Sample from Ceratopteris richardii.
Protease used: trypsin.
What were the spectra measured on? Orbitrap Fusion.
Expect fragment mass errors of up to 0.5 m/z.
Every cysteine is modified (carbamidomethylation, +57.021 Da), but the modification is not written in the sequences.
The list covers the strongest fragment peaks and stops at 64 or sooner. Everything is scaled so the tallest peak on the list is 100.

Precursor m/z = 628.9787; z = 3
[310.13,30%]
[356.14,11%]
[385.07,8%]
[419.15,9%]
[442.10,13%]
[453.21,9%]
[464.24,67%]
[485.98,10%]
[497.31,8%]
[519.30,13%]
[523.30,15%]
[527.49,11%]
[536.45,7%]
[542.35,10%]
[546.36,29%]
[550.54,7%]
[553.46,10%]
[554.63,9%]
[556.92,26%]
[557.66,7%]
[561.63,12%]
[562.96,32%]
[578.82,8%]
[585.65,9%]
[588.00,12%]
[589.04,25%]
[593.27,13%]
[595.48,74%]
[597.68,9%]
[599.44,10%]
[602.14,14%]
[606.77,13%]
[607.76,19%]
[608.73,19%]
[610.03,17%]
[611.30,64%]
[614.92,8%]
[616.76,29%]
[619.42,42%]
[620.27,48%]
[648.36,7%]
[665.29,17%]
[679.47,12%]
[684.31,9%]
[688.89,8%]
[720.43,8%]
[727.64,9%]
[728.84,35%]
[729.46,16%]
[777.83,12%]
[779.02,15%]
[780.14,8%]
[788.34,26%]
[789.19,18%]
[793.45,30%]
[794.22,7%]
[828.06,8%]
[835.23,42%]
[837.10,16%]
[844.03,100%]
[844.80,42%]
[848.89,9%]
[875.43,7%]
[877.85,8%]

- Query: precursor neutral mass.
  Multiplying (m/z − 1.00728) by 3 gives a neutral mass of 1883.914 Da.

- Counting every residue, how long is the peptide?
  Length: 16 residues.

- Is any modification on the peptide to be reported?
  Negative.

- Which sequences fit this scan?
  TPTEVNSYLSKPEEYK
Probability: 99%
Other contenders: none found

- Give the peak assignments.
  844.03	y14++
595.48	y15+++
611.30	b11++
728.84	y12++
562.96	y14+++
310.13	y2
793.45	y6 or y13++
788.34	b14++
665.29	y5
679.47	y11++
497.31	y8++
578.82	y9++
875.43	b8-NH3
648.36	y5-NH3

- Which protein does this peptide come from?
  E1 ubiquitin-activating enzyme (KP509_34G062100, A0A8T2QLB2), residues 703 to 718.

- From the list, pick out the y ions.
  y2, y5, y8, y9, y11, y12, y14 and y15.

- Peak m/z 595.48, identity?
  mz=595.48; ion=y15+++; description=the last 15 residues (PTEVNSYLSKPEEYK), charge 3+